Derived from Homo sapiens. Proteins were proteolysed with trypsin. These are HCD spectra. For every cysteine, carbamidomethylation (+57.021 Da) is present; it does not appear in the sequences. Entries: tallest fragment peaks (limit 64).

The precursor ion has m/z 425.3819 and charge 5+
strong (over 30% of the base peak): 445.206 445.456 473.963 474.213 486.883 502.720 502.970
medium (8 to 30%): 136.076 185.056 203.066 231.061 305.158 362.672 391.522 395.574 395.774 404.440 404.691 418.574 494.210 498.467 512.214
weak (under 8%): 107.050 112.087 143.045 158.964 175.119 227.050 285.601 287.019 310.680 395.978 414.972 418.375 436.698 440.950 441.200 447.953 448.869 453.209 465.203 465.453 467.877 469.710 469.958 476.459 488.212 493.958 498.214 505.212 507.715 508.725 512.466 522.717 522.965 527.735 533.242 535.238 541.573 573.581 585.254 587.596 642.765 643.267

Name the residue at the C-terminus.
R (arginine).

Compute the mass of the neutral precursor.
2121.873 Da, calculated as (m/z − 1.00728) × 5.

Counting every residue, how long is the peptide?
17 residues in total.

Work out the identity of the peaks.
- 112.09: imm(R-17)
- 136.08: imm(Y)
- 175.12: y1
- 203.07: a2
- 231.06: b2
- 305.16: y4(2+)
- 362.67: y5(2+)
- 391.52: y8(3+)
- 448.87: y10(3+)
- 453.21: y3
- 467.88: y11(3+)
- 486.88: y12(3+)
- 508.73: y7(2+)

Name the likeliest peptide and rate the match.
DDDYRGGGDRYEDRYDR (firm)

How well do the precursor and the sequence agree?
The computed m/z is 425.3820; the error is therefore -0.2 ppm.